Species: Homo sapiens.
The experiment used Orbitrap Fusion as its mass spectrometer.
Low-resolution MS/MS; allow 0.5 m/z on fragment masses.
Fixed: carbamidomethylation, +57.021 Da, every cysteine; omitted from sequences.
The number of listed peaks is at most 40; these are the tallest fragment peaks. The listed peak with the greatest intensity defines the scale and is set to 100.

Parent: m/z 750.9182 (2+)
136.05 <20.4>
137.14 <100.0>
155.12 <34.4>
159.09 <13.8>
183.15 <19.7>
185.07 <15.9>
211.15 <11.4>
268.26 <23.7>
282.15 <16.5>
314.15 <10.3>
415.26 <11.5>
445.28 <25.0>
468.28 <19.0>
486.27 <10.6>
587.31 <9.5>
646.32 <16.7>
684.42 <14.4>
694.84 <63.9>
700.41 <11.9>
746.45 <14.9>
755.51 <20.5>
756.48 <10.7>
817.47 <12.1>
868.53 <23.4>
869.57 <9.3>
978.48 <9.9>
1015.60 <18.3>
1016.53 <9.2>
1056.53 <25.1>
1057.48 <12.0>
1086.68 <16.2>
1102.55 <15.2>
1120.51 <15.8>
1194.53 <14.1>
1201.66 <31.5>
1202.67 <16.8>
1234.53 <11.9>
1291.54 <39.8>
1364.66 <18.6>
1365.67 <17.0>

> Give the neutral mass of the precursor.
In daltons, 1499.822, from (m/z − 1.00728) × 2.

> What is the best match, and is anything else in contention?
K[Label:13C(6)15N(2)]YDAFLASESLIK[Label:13C(6)15N(2)] 99%

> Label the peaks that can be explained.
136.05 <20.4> [imm(Y)]
137.14 <100.0> [y1-H2O+]
155.12 <34.4> [y1+]
159.09 <13.8> [unassigned]
183.15 <19.7> [unassigned]
185.07 <15.9> [unassigned]
211.15 <11.4> [unassigned]
268.26 <23.7> [y2+]
282.15 <16.5> [b2-H2O+]
314.15 <10.3> [unassigned]
415.26 <11.5> [b3+]
445.28 <25.0> [unassigned]
468.28 <19.0> [b4-H2O+ or y4+]
486.27 <10.6> [b4+]
587.31 <9.5> [unassigned]
646.32 <16.7> [unassigned]
684.42 <14.4> [y6+]
694.84 <63.9> [unassigned]
700.41 <11.9> [unassigned]
746.45 <14.9> [b6+]
755.51 <20.5> [y7+]
756.48 <10.7> [y7+ isotope]
817.47 <12.1> [b7+]
868.53 <23.4> [y8+]
869.57 <9.3> [y8+ isotope]
978.48 <9.9> [unassigned]
1015.60 <18.3> [y9+]
1016.53 <9.2> [unassigned]
1056.53 <25.1> [unassigned]
1057.48 <12.0> [unassigned]
1086.68 <16.2> [y10+]
1102.55 <15.2> [b10-H2O+]
1120.51 <15.8> [b10+]
1194.53 <14.1> [unassigned]
1201.66 <31.5> [y11+]
1202.67 <16.8> [y11+ isotope]
1234.53 <11.9> [unassigned]
1291.54 <39.8> [unassigned]
1364.66 <18.6> [y12+]
1365.67 <17.0> [y12+ isotope]

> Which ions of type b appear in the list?
b3, b4, b6, b7 and b10.